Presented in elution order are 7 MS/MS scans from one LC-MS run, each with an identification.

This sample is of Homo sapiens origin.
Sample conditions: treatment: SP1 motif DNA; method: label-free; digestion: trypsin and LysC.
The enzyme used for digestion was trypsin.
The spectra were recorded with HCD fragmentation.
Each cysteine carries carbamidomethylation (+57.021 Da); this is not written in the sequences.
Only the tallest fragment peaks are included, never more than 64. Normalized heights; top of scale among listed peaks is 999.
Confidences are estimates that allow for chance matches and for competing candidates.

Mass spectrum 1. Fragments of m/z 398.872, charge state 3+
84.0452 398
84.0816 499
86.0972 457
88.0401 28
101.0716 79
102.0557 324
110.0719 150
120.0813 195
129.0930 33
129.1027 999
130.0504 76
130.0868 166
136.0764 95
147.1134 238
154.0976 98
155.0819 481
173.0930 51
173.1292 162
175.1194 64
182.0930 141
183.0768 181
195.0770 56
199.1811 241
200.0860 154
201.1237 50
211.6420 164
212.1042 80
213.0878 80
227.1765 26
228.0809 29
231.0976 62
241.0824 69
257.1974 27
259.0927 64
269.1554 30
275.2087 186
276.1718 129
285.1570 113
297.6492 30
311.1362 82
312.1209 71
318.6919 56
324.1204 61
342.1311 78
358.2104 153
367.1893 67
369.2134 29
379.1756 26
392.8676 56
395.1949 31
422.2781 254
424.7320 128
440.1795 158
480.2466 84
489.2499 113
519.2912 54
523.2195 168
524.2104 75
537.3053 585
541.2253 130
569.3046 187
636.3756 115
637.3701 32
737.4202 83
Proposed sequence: QAEETVDFKK (99%)
Modified residues: none
Molecular formula: C52H83N13O19
Order taken from the database: Q1-E4
Peak identities:
84.0452 398 imm(E-H2O)
84.0816 499 imm(K-NH3)
86.0972 457 n/a
88.0401 28 imm(D)
101.0716 79 a1
102.0557 324 imm(E)
110.0719 150 n/a
120.0813 195 imm(F)
129.0930 33 n/a
129.1027 999 y1-H2O
130.0504 76 n/a
130.0868 166 y1-NH3
136.0764 95 n/a
147.1134 238 y1
154.0976 98 n/a
155.0819 481 n/a
173.0930 51 n/a
173.1292 162 n/a
175.1194 64 n/a
182.0930 141 b2-H2O
183.0768 181 b2-NH3
195.0770 56 n/a
199.1811 241 n/a
200.0860 154 n/a
201.1237 50 n/a
211.6420 164 y3++
212.1042 80 n/a
213.0878 80 n/a
227.1765 26 n/a
228.0809 29 n/a
231.0976 62 n/a
241.0824 69 n/a
257.1974 27 y2-H2O
259.0927 64 n/a
269.1554 30 y4++
275.2087 186 y2
276.1718 129 n/a
285.1570 113 n/a
297.6492 30 n/a
311.1362 82 b3-H2O
312.1209 71 b3-NH3
318.6919 56 y5++
324.1204 61 n/a
342.1311 78 n/a
358.2104 153 n/a
367.1893 67 n/a
369.2134 29 y6++
379.1756 26 n/a
392.8676 56 parent-H2O+++
395.1949 31 n/a
422.2781 254 y3
424.7320 128 y7-H2O++
440.1795 158 b4-H2O
480.2466 84 n/a
489.2499 113 y8-H2O++
519.2912 54 y4-H2O
523.2195 168 n/a
524.2104 75 n/a
537.3053 585 y4
541.2253 130 b5-H2O
569.3046 187 n/a
636.3756 115 y5
637.3701 32 n/a
737.4202 83 y6

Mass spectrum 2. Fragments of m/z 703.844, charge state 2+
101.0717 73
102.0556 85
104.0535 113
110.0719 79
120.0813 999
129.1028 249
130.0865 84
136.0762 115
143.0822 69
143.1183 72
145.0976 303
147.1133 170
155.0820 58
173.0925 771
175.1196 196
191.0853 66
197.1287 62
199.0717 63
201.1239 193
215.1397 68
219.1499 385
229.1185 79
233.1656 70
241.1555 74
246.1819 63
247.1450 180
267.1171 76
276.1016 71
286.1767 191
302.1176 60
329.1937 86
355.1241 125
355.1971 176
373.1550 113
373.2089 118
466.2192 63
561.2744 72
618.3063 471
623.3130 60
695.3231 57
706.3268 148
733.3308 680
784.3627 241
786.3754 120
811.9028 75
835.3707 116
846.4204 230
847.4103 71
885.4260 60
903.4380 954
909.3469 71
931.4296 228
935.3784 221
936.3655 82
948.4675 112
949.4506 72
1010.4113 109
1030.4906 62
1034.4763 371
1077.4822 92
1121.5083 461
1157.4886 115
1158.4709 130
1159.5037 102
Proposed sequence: TALSMGLN(+0.98)GTMGPR (99%)
Modified residues: deamidation on N8
Molecular formula: C57H99N17O20S2
Order taken from the database: T1-A2, G9-M11, G12-P13
Peak identities:
101.0717 73 n/a
102.0556 85 n/a
104.0535 113 imm(M)
110.0719 79 n/a
120.0813 999 n/a
129.1028 249 n/a
130.0865 84 n/a
136.0762 115 n/a
143.0822 69 n/a
143.1183 72 n/a
145.0976 303 a2
147.1133 170 n/a
155.0820 58 b2-H2O
173.0925 771 b2
175.1196 196 y1
191.0853 66 n/a
197.1287 62 n/a
199.0717 63 n/a
201.1239 193 int(LS)
215.1397 68 n/a
219.1499 385 n/a
229.1185 79 int(LN(+0.98))
233.1656 70 n/a
241.1555 74 n/a
246.1819 63 n/a
247.1450 180 n/a
267.1171 76 n/a
276.1016 71 int(SMG)
286.1767 191 b3
302.1176 60 n/a
329.1937 86 y3
355.1241 125 n/a
355.1971 176 b4-H2O
373.1550 113 n/a
373.2089 118 b4
466.2192 63 n/a
561.2744 72 b6
618.3063 471 y6
623.3130 60 n/a
695.3231 57 n/a
706.3268 148 n/a
733.3308 680 y7
784.3627 241 n/a
786.3754 120 n/a
811.9028 75 n/a
835.3707 116 n/a
846.4204 230 y8
847.4103 71 n/a
885.4260 60 y9-H2O
903.4380 954 y9
909.3469 71 n/a
931.4296 228 n/a
935.3784 221 n/a
936.3655 82 n/a
948.4675 112 n/a
949.4506 72 n/a
1010.4113 109 n/a
1030.4906 62 n/a
1034.4763 371 y10
1077.4822 92 n/a
1121.5083 461 y11
1157.4886 115 n/a
1158.4709 130 n/a
1159.5037 102 n/a

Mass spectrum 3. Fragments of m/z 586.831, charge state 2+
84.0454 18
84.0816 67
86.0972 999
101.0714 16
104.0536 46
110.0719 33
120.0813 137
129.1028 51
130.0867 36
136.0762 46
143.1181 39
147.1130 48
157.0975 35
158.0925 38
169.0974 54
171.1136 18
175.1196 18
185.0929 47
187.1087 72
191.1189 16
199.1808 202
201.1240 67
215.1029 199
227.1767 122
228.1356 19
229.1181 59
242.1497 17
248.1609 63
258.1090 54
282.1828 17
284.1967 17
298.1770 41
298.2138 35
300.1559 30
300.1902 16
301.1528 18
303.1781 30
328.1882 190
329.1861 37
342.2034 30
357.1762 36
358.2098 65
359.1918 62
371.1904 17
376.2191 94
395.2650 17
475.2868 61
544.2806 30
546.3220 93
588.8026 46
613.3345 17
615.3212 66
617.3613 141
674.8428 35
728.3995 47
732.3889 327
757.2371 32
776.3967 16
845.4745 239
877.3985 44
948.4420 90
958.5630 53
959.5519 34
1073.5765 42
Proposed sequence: VDILDAAVQTK (99%)
Modified residues: none
Molecular formula: C51H89N13O18
Order taken from the database: none
Peak identities:
84.0454 18 imm(Q-NH3)
84.0816 67 imm(K-NH3)
86.0972 999 imm(L/I)
101.0714 16 imm(Q)
104.0536 46 n/a
110.0719 33 n/a
120.0813 137 n/a
129.1028 51 y1-H2O
130.0867 36 y1-NH3
136.0762 46 n/a
143.1181 39 int(AV-CO)
147.1130 48 y1
157.0975 35 n/a
158.0925 38 n/a
169.0974 54 n/a
171.1136 18 int(AV)
175.1196 18 n/a
185.0929 47 n/a
187.1087 72 a2
191.1189 16 n/a
199.1808 202 int(IL-CO)
201.1240 67 int(DI-CO)
215.1029 199 b2
227.1767 122 int(IL)
228.1356 19 int(VQ)
229.1181 59 int(DI)
242.1497 17 int(AAV)
248.1609 63 y2
258.1090 54 int(DAA)
282.1828 17 n/a
284.1967 17 n/a
298.1770 41 n/a
298.2138 35 n/a
300.1559 30 int(LDA)
300.1902 16 a3
301.1528 18 n/a
303.1781 30 n/a
328.1882 190 b3
329.1861 37 n/a
342.2034 30 int(DIL)
357.1762 36 int(DAAV)
358.2098 65 y3-H2O
359.1918 62 y3-NH3
371.1904 17 int(LDAA)
376.2191 94 y3
395.2650 17 n/a
475.2868 61 y4
544.2806 30 n/a
546.3220 93 y5
588.8026 46 n/a
613.3345 17 n/a
615.3212 66 n/a
617.3613 141 y6
674.8428 35 n/a
728.3995 47 n/a
732.3889 327 y7
757.2371 32 n/a
776.3967 16 n/a
845.4745 239 y8
877.3985 44 n/a
948.4420 90 n/a
958.5630 53 y9
959.5519 34 n/a
1073.5765 42 y10

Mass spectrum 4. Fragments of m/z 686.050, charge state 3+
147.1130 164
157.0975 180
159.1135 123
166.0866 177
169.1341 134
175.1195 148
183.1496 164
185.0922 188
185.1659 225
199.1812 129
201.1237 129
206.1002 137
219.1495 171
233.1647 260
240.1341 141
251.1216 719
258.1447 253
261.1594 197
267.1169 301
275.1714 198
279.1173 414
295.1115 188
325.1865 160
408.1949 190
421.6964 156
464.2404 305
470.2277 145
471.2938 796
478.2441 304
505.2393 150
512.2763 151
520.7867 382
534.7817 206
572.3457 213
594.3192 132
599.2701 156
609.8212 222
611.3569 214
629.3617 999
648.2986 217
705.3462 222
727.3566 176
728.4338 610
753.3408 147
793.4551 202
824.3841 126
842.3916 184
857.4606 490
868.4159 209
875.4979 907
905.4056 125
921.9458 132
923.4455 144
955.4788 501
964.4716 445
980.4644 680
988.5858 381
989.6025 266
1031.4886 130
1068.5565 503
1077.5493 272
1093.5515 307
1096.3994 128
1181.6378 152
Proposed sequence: PSVGEEKDIIIFVGTPVQK (99%)
Modified residues: none
Molecular formula: C94H154N22O29
Order taken from the database: P1-S2, V3-E5, P16-V17
Peak identities:
147.1130 164 y1
157.0975 180 a2
159.1135 123 n/a
166.0866 177 n/a
169.1341 134 n/a
175.1195 148 n/a
183.1496 164 n/a
185.0922 188 b2
185.1659 225 n/a
199.1812 129 n/a
201.1237 129 n/a
206.1002 137 n/a
219.1495 171 n/a
233.1647 260 int(IF-CO)
240.1341 141 n/a
251.1216 719 n/a
258.1447 253 y2-NH3
261.1594 197 int(IF)
267.1169 301 n/a
275.1714 198 y2
279.1173 414 n/a
295.1115 188 n/a
325.1865 160 int(PVQ)
408.1949 190 n/a
421.6964 156 b8++
464.2404 305 n/a
470.2277 145 b5
471.2938 796 y4
478.2441 304 b9++
505.2393 150 n/a
512.2763 151 n/a
520.7867 382 n/a
534.7817 206 b10++
572.3457 213 y5
594.3192 132 n/a
599.2701 156 b6
609.8212 222 n/a
611.3569 214 y6-H2O
629.3617 999 y6
648.2986 217 n/a
705.3462 222 n/a
727.3566 176 b7
728.4338 610 y7
753.3408 147 n/a
793.4551 202 n/a
824.3841 126 b8-H2O
842.3916 184 b8
857.4606 490 n/a
868.4159 209 n/a
875.4979 907 y8
905.4056 125 n/a
921.9458 132 n/a
923.4455 144 n/a
955.4788 501 b9
964.4716 445 n/a
980.4644 680 n/a
988.5858 381 y9
989.6025 266 n/a
1031.4886 130 n/a
1068.5565 503 b10
1077.5493 272 n/a
1093.5515 307 n/a
1096.3994 128 n/a
1181.6378 152 b11

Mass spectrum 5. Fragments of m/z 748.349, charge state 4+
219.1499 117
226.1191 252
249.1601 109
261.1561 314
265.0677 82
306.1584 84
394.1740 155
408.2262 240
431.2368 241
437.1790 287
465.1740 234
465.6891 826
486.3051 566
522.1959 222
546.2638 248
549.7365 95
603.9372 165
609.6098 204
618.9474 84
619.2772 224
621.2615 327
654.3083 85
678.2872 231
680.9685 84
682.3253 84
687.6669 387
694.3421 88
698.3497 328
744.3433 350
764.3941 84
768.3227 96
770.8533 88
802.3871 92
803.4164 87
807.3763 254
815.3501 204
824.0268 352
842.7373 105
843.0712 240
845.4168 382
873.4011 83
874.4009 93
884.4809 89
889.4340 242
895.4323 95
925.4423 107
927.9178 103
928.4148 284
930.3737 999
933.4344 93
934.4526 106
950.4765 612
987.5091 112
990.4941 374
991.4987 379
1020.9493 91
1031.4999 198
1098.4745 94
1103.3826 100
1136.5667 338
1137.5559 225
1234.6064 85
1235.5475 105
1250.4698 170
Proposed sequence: (-17.03)-QDTHGVGHDPAKEFTNHWWNELFNK (99%)
Modified residues: cyclisation to pyroglutamate on the N-terminus
Molecular formula: C136H184N38O40
Order taken from the database: Q1-H4, P10-A11, K12-T15, N16-H17, N20-E21, N24-K25
Peak identities:
219.1499 117 n/a
226.1191 252 n/a
249.1601 109 n/a
261.1561 314 y2
265.0677 82 n/a
306.1584 84 n/a
394.1740 155 n/a
408.2262 240 y3
431.2368 241 n/a
437.1790 287 a4
465.1740 234 b4
465.6891 826 b9++
486.3051 566 n/a
522.1959 222 b5
546.2638 248 n/a
549.7365 95 b11++
603.9372 165 n/a
609.6098 204 n/a
618.9474 84 b17+++
619.2772 224 n/a
621.2615 327 b6
654.3083 85 n/a
678.2872 231 b7
680.9685 84 b18+++
682.3253 84 n/a
687.6669 387 y16+++
694.3421 88 y10++
698.3497 328 n/a
744.3433 350 n/a
764.3941 84 y6
768.3227 96 n/a
770.8533 88 n/a
802.3871 92 n/a
803.4164 87 n/a
807.3763 254 n/a
815.3501 204 b8
824.0268 352 b21+++
842.7373 105 y21+++
843.0712 240 y21+++ iso1
845.4168 382 n/a
873.4011 83 n/a
874.4009 93 y13-NH3++
884.4809 89 n/a
889.4340 242 n/a
895.4323 95 n/a
925.4423 107 n/a
927.9178 103 b17++
928.4148 284 n/a
930.3737 999 b9
933.4344 93 y7-NH3
934.4526 106 n/a
950.4765 612 y7
987.5091 112 n/a
990.4941 374 n/a
991.4987 379 n/a
1020.9493 91 b18++
1031.4999 198 n/a
1098.4745 94 b11
1103.3826 100 n/a
1136.5667 338 y8
1137.5559 225 n/a
1234.6064 85 n/a
1235.5475 105 b21++
1250.4698 170 n/a

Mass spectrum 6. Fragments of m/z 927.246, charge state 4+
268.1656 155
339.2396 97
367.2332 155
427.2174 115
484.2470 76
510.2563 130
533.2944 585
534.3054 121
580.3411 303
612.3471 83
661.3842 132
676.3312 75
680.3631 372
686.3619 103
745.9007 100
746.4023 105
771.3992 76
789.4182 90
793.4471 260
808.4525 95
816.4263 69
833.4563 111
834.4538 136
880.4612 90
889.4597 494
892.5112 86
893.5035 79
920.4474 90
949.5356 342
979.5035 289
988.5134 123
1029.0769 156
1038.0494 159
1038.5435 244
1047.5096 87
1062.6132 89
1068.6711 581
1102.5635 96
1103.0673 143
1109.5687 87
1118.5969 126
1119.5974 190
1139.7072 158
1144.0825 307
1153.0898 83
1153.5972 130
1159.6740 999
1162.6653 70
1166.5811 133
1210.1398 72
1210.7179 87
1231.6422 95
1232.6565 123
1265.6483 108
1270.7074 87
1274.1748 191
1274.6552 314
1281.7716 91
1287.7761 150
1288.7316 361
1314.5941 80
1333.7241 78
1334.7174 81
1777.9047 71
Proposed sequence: KNQQLKEPEAAGPVGTEPTVETLEPLGVLFPSTTK (90%)
Modified residues: none
Molecular formula: C165H269N41O55
Order taken from the database: K1-L5, K6-V14, G15-E17, P18-T19, P31-T33, T34-K35
Peak identities:
268.1656 155 int(PLG)
339.2396 97 n/a
367.2332 155 int(PLGV)
427.2174 115 int(EPTV)
484.2470 76 n/a
510.2563 130 n/a
533.2944 585 y5
534.3054 121 n/a
580.3411 303 y11++
612.3471 83 b5
661.3842 132 n/a
676.3312 75 n/a
680.3631 372 y6
686.3619 103 n/a
745.9007 100 b14++
746.4023 105 b14++ iso1
771.3992 76 n/a
789.4182 90 n/a
793.4471 260 y7
808.4525 95 n/a
816.4263 69 b16-NH3++
833.4563 111 n/a
834.4538 136 n/a
880.4612 90 b17-H2O++
889.4597 494 b17++
892.5112 86 y8
893.5035 79 n/a
920.4474 90 n/a
949.5356 342 y9
979.5035 289 b19-H2O++
988.5134 123 b19++
1029.0769 156 n/a
1038.0494 159 b20++
1038.5435 244 b20++ iso1
1047.5096 87 n/a
1062.6132 89 y10
1068.6711 581 n/a
1102.5635 96 b21++
1103.0673 143 b21++ iso1
1109.5687 87 n/a
1118.5969 126 n/a
1119.5974 190 n/a
1139.7072 158 n/a
1144.0825 307 b22-H2O++
1153.0898 83 b22++
1153.5972 130 b33+++
1159.6740 999 y11
1162.6653 70 n/a
1166.5811 133 n/a
1210.1398 72 n/a
1210.7179 87 n/a
1231.6422 95 n/a
1232.6565 123 n/a
1265.6483 108 b24-NH3++
1270.7074 87 y12-H2O
1274.1748 191 n/a
1274.6552 314 n/a
1281.7716 91 n/a
1287.7761 150 n/a
1288.7316 361 y12
1314.5941 80 n/a
1333.7241 78 n/a
1334.7174 81 n/a
1777.9047 71 b17

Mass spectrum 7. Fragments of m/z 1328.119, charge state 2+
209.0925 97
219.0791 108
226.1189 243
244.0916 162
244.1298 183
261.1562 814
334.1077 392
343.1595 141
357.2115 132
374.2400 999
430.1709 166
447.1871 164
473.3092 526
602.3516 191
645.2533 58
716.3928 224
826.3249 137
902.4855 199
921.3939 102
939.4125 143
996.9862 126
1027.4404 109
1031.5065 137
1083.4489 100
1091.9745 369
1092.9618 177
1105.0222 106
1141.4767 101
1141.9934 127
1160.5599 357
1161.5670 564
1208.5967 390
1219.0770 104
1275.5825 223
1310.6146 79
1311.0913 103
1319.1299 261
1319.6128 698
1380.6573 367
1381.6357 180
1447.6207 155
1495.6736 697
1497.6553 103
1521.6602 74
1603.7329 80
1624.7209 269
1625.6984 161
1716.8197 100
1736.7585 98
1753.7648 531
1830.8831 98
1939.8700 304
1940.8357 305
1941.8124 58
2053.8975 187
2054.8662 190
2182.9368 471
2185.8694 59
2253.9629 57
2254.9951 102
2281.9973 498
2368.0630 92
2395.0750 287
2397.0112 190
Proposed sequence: SMDLSEYIIRGDDEEWNEVLNK (99%)
Modified residues: none
Molecular formula: C114H175N29O42S
Order taken from the database: S1-M2, S5-E6, G11-D12, N21-K22
Peak identities:
209.0925 97 n/a
219.0791 108 b2
226.1189 243 n/a
244.0916 162 int(NE)
244.1298 183 y2-NH3
261.1562 814 y2
334.1077 392 b3
343.1595 141 int(NEV)
357.2115 132 y3-NH3
374.2400 999 y3
430.1709 166 int(EWN)
447.1871 164 b4
473.3092 526 y4
602.3516 191 y5
645.2533 58 b6-H2O
716.3928 224 y6
826.3249 137 b7
902.4855 199 y7
921.3939 102 b8-H2O
939.4125 143 b8
996.9862 126 y16++
1027.4404 109 b17++
1031.5065 137 y8
1083.4489 100 b18-NH3++
1091.9745 369 b18++
1092.9618 177 n/a
1105.0222 106 y18++
1141.4767 101 n/a
1141.9934 127 n/a
1160.5599 357 y9
1161.5670 564 y19++
1208.5967 390 b10
1219.0770 104 y20++
1275.5825 223 y10
1310.6146 79 n/a
1311.0913 103 n/a
1319.1299 261 parent-H2O++
1319.6128 698 parent-NH3++
1380.6573 367 b12
1381.6357 180 n/a
1447.6207 155 y12
1495.6736 697 b13
1497.6553 103 n/a
1521.6602 74 n/a
1603.7329 80 y13
1624.7209 269 b14
1625.6984 161 n/a
1716.8197 100 y14
1736.7585 98 n/a
1753.7648 531 b15
1830.8831 98 n/a
1939.8700 304 n/a
1940.8357 305 n/a
1941.8124 58 n/a
2053.8975 187 b17
2054.8662 190 n/a
2182.9368 471 b18
2185.8694 59 n/a
2253.9629 57 n/a
2254.9951 102 n/a
2281.9973 498 b19
2368.0630 92 n/a
2395.0750 287 b20
2397.0112 190 n/a